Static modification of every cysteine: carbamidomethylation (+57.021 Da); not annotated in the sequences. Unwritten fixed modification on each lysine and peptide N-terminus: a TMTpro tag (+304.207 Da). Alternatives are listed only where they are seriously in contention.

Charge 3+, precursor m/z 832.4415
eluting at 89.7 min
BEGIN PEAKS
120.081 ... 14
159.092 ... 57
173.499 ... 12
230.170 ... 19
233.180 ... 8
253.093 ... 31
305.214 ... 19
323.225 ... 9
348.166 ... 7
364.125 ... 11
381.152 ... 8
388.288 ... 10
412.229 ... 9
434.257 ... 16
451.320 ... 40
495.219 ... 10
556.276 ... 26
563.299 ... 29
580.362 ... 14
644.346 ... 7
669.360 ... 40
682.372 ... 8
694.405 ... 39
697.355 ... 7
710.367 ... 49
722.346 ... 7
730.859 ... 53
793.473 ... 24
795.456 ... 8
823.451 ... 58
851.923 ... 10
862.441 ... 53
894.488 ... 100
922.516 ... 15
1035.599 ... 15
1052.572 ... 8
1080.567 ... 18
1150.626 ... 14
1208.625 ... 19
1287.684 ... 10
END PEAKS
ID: EEFLAWQHDLEVNEK (99%)
Modified residues: only the fixed ones; Formula: C101[13C]14H173N23[15N]4O34; Theoretical neutral mass: 2494.2989 Da; Bonds covered: 14 of 14; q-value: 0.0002; Protein: 5'-AMP-activated protein kinase subunit beta-1 (Prkab1, P80386); Residues: 58-72; Species: Rattus norvegicus; Neutral mass: 2494.303 Da; Residues the ladder does not order: none
Explained peaks: {"y1": 451.320, "y2": 580.362, "y3": 694.405, "y4": 793.473, "y5": 922.516, "y6": 1035.599, "y7": 1150.626, "y8": 1287.684, "y8 2+": 644.346, "b1": 434.257, "b2": 563.299, "b3": 710.367, "b4": 823.451, "b5": 894.488, "b6": 1080.567, "b7": 1208.625, "b9 2+": 730.859, "b11 2+": 851.923, "b9-NH3 2+": 722.346, "a3": 682.372, "a4": 795.456, "a6": 1052.572, "int(HD)": 253.093, "int(QHD)": 381.152, "int(HDLE)": 495.219, "F immonium": 120.081, "W immonium": 159.092, "intact tag": 305.214}

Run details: Species: Rattus norvegicus. Enzymatic digestion was performed using trypsin. The measurements used Orbitrap Fusion as the mass spectrometer and HCD for fragmentation.